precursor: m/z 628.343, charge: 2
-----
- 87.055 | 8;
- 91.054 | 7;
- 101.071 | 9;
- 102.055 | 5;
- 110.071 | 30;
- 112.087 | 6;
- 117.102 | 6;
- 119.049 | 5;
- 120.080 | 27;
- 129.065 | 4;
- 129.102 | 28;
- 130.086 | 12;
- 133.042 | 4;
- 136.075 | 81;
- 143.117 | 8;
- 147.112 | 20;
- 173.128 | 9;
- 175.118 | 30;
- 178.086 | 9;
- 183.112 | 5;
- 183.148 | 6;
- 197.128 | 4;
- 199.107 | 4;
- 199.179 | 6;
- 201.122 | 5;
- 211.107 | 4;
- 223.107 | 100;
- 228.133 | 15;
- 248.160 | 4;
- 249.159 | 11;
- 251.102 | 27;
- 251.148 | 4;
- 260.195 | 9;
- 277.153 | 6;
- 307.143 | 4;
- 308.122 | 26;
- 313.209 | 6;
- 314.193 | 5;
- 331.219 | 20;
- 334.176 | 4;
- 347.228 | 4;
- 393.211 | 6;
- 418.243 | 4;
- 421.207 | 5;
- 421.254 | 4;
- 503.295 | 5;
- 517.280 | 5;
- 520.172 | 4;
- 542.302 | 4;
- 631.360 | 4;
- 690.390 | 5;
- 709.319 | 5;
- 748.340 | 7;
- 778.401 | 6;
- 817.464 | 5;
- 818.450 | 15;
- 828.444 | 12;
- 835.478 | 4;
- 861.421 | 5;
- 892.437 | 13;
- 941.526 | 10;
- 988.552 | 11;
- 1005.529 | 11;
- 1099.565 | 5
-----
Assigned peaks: {"112.09": "immonium R-17", "136.08": "immonium Y", "175.12": "y1", "223.11": "a2", "249.16": "int IY-28", "251.10": "b2", "277.15": "int IY", "308.12": "b3", "313.21": "y2-18", "314.19": "y2-17", "331.22": "y2", "334.18": "int YGI", "393.21": "a4", "418.24": "y6^2+", "421.21": "b4", "503.30": "y8^2+", "542.30": "y4-17", "817.46": "y6-18", "818.45": "y6-17", "835.48": "y6", "988.55": "y8-17"}
Best hit: SYGIYIIDRR
Estimated confidence: almost certain, 99%
Modified residues: none; Chemical formula: C57H90N16O16; Theoretical neutral mass: 1254.6721 Da; Share of listed intensity explained: 51%; Cleavages seen: 5 of 9; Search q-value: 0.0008; Species: Mytilus edulis; Precursor neutral mass: 1254.671 Da; Order taken from the database: S1-Y2, Y5-D8

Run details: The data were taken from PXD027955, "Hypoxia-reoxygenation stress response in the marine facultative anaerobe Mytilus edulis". The sample derives from Mytilus edulis. Conditions of this sample: material: digestive gland mitochondria; extract: phosphoprotein enrichment; treatment: hypoxia-reoxygenation (10 min anoxia, 15 min reoxygenation). Proteins were cut into peptides with trypsin. Instrument = Q Exactive.